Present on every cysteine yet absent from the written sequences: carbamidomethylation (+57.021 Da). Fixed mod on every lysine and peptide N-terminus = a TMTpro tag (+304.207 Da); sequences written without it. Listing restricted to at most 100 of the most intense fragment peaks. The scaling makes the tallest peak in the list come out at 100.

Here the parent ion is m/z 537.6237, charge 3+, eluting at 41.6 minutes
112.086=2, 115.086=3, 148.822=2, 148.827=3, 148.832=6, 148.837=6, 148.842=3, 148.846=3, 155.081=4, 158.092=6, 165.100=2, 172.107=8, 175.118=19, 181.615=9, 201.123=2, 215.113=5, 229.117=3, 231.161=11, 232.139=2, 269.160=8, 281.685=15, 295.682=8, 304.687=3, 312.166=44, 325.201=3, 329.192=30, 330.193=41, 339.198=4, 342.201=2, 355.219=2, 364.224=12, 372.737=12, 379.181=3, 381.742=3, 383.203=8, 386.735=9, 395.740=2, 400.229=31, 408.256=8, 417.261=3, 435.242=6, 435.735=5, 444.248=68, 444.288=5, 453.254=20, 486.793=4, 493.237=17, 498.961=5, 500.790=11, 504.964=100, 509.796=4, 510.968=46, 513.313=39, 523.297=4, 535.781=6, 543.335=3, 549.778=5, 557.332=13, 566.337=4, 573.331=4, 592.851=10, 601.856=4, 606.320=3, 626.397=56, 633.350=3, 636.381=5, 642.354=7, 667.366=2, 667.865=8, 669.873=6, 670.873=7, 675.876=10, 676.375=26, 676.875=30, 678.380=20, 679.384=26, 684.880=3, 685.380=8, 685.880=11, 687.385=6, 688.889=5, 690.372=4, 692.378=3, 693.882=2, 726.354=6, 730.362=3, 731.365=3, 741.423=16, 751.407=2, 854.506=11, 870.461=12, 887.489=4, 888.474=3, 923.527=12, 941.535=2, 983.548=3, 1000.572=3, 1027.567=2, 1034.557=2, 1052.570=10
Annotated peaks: 175.118 = y(1) +R; 232.139 = y(2) +G; 329.192 = y(3) +P; 165.100 = y(3) 2+; 400.229 = y(4) +A; 513.313 = y(5) +L; 626.397 = y(6) +I; 741.423 = y(7) +D; 854.506 = y(8) +L; 231.161 = b(1) 2+ +R; 295.682 = b(2) 2+ +E; 379.181 = b(3) 2+ +S[+79.9663]; 493.237 = b(5) 2+ +LD; 549.778 = b(6) 2+ +I; 606.320 = b(7) 2+ +L; 158.092 = y(1)-NH3; 215.113 = y(2)-NH3; 312.166 = y(3)-NH3; 383.203 = y(4)-NH3; 923.527 = y(9)-H3PO4; 1052.570 = y(10)-H3PO4; 573.331 = b(2)-NH3; 330.193 = b(3)-H3PO4 2+; 386.735 = b(4)-H3PO4 2+; 887.489 = b(5)-H3PO4; 444.248 = b(5)-H3PO4 2+; 1000.572 = b(6)-H3PO4; 500.790 = b(6)-H3PO4 2+; 557.332 = b(7)-H3PO4 2+; 592.851 = b(8)-H3PO4 2+; 504.964 = prec-H3PO4 3+; 155.081 = internal PG; 201.123 = internal LD-CO; 229.117 = internal LD; 342.201 = internal LDI; 112.086 = immonium R-NH3
Candidate peptides: {"RES[+79.9663]LDILAPGR": "very high, 99%"}
Elemental formula: C60[13C]7H117N18[15N]2O23P | Mass error: -1.3 ppm | Backbone bonds with an ion: 10 of 10 | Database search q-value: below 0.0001 | From protein: Pleckstrin homology domain-containing family G member 5 (PLEKHG5, O94827) | Location: 191-201 | Taxon: Homo sapiens | Order not shown by the fragments: none

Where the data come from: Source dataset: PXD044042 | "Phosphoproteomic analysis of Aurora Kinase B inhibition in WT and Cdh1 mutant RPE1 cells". Sample from Homo sapiens. Conditions of this sample: strain: RPE1; material: cells; tmt mix: wild type and Cdh1 mutant, barasertib and untreated. Cleaved with trypsin. The peptide ions were fragmented by HCD; the mass spectrometer was Orbitrap Eclipse.